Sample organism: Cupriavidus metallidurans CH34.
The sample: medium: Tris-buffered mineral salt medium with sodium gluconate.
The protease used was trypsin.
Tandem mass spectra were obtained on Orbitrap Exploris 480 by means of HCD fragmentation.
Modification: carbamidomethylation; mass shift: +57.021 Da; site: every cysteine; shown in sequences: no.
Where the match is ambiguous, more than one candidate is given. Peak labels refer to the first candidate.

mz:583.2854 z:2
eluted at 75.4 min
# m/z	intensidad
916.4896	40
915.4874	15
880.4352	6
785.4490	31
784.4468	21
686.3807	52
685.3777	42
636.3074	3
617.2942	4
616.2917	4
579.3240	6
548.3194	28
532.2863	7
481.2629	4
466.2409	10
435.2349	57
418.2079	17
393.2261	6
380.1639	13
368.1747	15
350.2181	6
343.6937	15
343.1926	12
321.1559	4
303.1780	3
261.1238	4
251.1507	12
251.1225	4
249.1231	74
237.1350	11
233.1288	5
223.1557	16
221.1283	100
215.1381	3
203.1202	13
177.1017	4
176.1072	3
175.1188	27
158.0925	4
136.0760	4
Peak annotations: {"y1": 175.1188, "y3": 303.1780, "y6": 636.3074, "y8": 880.4352, "y1-NH3": 158.0925}
Proposed sequence: VGEPFADFAGR
Probability: 90%
Mods: none
Precursor mass error: -0.1 ppm
Backbone bonds with an ion: 4 of 10
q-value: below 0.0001
Protein match: 3-deoxy-D-manno-oct-2-ulosonic acid (Kdo) hydroxylase (Rmet_0157, Q1LS33)
Residues: 173-183
Organism: Cupriavidus metallidurans
Precursor neutral mass: 1164.556 Da
Order taken from the database: V1-E3, P4-F5, A6-F8, A9-G10